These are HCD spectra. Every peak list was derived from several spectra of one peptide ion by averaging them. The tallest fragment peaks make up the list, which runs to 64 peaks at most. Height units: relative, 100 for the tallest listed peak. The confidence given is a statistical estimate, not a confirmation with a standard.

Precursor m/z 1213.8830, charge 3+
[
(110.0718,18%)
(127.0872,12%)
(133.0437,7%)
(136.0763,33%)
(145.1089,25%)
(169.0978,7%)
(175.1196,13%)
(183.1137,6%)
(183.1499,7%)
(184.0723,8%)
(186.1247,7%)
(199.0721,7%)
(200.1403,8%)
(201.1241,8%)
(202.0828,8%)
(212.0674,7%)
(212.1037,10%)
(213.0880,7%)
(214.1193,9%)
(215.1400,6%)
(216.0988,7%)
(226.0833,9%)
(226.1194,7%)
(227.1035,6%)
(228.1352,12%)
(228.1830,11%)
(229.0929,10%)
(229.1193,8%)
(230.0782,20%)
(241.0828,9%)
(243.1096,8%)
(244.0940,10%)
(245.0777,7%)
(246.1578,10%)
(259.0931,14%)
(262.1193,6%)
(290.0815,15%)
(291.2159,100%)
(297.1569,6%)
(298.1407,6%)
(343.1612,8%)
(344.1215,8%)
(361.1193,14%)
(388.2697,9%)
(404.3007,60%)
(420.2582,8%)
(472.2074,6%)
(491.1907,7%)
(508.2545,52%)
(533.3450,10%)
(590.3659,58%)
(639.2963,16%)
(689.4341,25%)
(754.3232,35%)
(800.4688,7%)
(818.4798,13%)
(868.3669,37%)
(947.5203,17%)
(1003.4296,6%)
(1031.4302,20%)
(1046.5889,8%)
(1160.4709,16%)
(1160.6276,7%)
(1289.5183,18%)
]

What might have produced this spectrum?
(itraq4)-TFDMDNYEELNDNFVC(cam)EAQNVEEVGELK(itraq4)
Assignment confidence: confident

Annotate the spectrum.
y1	291.22
y2	404.30
y3	533.35
y4	590.37
y5	689.43
y6	818.48
y7	947.52
y8	1046.59
y9	1160.63
b1	246.16
b3	508.25
b4	639.30
b5	754.32
b6	868.37
b7	1031.43
b8	1160.47
b9	1289.52
y6-H2O	800.47
a7	1003.43
internal-NV-CO	186.12
internal-LN-CO	200.14
internal-VE-CO	201.12
internal-DN-CO	202.08
internal-NV	214.12
internal-LN	228.14
internal-VE	229.12
internal-DN	230.08
internal-EE-H2O	241.08
internal-QN	243.11
internal-EE	259.09
internal-NF	262.12
internal-C(cam)E	290.08
internal-LND	343.16
internal-NDN	344.12
internal-MDN	361.12
internal-ELND	472.21
internal-NDNF	491.19
imm C(cam)	133.04
imm Y	136.08
intact tag	145.11

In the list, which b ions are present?
b1, b3, b4, b5, b6, b7, b8 and b9.

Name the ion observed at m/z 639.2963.
The ion observed at m/z 639.2963 is b4. It represents the first 4 residues (TFDM), charge 1+.

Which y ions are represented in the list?
y1, y2, y3, y4, y5, y6, y7, y8 and y9.